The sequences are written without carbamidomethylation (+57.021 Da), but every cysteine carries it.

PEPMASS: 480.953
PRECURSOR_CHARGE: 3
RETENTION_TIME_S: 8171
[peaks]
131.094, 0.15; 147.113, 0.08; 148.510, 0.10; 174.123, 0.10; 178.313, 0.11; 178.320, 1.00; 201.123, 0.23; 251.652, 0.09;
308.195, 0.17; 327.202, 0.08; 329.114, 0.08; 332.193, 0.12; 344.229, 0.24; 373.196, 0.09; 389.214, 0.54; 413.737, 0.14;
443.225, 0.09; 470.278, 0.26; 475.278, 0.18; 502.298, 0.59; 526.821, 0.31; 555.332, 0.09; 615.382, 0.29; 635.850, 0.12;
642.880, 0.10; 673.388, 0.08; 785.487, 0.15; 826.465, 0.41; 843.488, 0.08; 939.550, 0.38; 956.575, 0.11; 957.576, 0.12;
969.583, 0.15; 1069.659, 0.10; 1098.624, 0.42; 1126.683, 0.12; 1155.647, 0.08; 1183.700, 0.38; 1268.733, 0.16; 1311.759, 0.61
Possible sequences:
* VGLGELSGLLLGGQK [secure, 99%]
PTMs: none
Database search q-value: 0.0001
Observed mass: 1439.837 Da
Explained peaks:
* 1311.759 = c14
* 502.298 = y5
* 389.214 = y4
* 1098.624 = z11
* 826.465 = b9
* 939.550 = b10
* 1183.700 = c13
* 615.382 = y6
* 344.229 = c4
* 201.123 = int. LS
* 475.278 = prec-NH3+++
* 308.195 = y6++
* 1268.733 = z13
* 785.487 = y8
* 969.583 = z10
* 131.094 = z1
* 957.576 = c10 isotope
* 1126.683 = c12
* 332.193 = y3
* 956.575 = c10
* 174.123 = c2
* 1069.659 = c11
* 642.880 = y13++
* 251.652 = y5++
* 373.196 = z4
* 1155.647 = z12
* 147.113 = y1
* 327.202 = b4
* 843.488 = c9
* 673.388 = c7

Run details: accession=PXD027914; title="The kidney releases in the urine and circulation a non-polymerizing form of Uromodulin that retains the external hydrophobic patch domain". Sample conditions: organism: Homo sapiens; method: Orbitrap Fusion Lumos, trypsin digest, EThcD. Proteins were subjected to digestion with trypsin. The data were collected using EThcD fragmentation.